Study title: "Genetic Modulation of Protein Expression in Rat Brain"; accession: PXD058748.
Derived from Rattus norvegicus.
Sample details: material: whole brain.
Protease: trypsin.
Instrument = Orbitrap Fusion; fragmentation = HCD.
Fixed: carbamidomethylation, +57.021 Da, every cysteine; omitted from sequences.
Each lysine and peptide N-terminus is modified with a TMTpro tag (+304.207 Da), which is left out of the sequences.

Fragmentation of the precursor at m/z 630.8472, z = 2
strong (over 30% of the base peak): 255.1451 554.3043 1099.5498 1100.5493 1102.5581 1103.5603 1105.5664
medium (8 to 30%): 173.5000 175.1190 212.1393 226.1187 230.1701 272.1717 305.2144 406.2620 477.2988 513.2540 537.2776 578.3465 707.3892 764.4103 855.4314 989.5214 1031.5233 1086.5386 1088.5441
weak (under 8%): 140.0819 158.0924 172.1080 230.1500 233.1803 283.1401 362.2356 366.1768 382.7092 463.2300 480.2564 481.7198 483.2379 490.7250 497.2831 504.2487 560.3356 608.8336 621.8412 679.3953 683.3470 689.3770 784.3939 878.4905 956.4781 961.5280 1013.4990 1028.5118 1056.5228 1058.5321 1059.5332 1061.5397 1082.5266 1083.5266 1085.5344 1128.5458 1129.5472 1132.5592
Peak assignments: y5 554.30, y2-NH3 255.15, b5 764.41, b4 707.39, y2 272.17, y8 855.43, y5-NH3 537.28, b1 406.26, b3 578.35, y1 175.12, b2 477.30, b7 989.52, whole tag 305.21, int(GPQ) 283.14, y4 497.28, y7 784.39, y6 683.35, y1-NH3 158.09, parent-H2O^2+ 621.84, a4 679.40, a7 961.53, y4-NH3 480.26, b3-H2O 560.34, b4-H2O 689.38
Call: TATEGPQPR
Match confidence: very strong
Elemental formula: C47[13C]7H90N14[15N]2O18
Precursor mass error: +0.3 ppm
Bond coverage: 7 of 8
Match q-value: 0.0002
Observed mass: 1259.680 Da